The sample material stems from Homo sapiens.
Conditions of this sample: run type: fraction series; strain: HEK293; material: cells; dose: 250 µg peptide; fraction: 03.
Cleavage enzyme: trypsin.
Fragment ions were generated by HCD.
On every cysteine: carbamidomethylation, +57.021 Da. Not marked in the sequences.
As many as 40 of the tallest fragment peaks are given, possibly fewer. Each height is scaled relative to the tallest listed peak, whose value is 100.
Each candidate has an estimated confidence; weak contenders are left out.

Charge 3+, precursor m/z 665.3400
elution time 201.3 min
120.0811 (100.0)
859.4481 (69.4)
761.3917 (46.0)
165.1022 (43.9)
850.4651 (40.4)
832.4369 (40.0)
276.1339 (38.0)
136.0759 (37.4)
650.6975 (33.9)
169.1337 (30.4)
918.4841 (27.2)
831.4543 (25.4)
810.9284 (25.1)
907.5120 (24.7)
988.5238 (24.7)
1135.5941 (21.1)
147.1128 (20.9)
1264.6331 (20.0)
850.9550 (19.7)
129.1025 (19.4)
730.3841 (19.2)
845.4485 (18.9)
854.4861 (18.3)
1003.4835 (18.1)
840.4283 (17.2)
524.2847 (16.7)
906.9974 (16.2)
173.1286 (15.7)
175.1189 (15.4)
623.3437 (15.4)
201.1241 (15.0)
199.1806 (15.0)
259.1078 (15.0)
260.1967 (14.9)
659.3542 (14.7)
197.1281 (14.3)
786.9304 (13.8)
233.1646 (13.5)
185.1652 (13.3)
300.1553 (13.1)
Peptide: FQPVGTVEFHDLVTFTR selected as M+1 [90%]
Molecular formula: C93H137N23O26
Share of listed intensity explained: 49%
Cleavages seen: 10 of 16
From protein: Immunoglobulin superfamily member 3 (IGSF3, O75054)
Residues: 584-600
Observed mass: 1992.998 Da (M+1 peak)
Order not shown by the fragments: F1-Q2, G5-V7, H10-L12, T14-F15
Matched peaks: 120.0811 (F immonium), 169.1337 (int PV-CO), 173.1286 (int TV-CO), 175.1189 (y1), 197.1281 (int PV), 201.1241 (int TV), 259.1078 (b2-NH3), 276.1339 (b2), 524.2847 (y4), 623.3437 (y5), 761.3917 (y13++), 810.9284 (y14++), 840.4283 (b8-H2O), 859.4481 (b15++), 988.5238 (y8), 1135.5941 (y9), 1264.6331 (y10)